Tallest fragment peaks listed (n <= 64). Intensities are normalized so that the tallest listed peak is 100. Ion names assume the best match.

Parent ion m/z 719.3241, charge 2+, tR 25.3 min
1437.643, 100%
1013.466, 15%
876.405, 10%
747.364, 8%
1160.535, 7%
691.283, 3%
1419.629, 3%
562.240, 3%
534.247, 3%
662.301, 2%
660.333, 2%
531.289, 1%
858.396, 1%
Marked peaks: y5 at 531.289, y6 +E at 660.333, y7 +S at 747.364, y8 +E at 876.405, y9 +H at 1013.466, y10 +F at 1160.535, y11^2 +Y at 662.301, b5 at 562.240, b6 +E at 691.283, y8-H2O at 858.396, a5 at 534.247, prec at 1437.643
Sequence: GGYFHESEVQ[+0.9840]GAR
Estimated probability: 95%
Competing matches: none
Modifications: deamidation on Q10; Mass error: +1.1 ppm; Cleavages seen: 7 of 12; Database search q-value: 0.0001; Organism: Chryseobacterium nematophagum

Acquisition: Biological source: Chryseobacterium nematophagum. Experimental condition: material: culture supernatant (secreted proteins); genotype: wild type; time: overnight culture; extract: TCA precipitation. Proteins were cut into peptides with trypsin. The instrument used was timsTOF HT.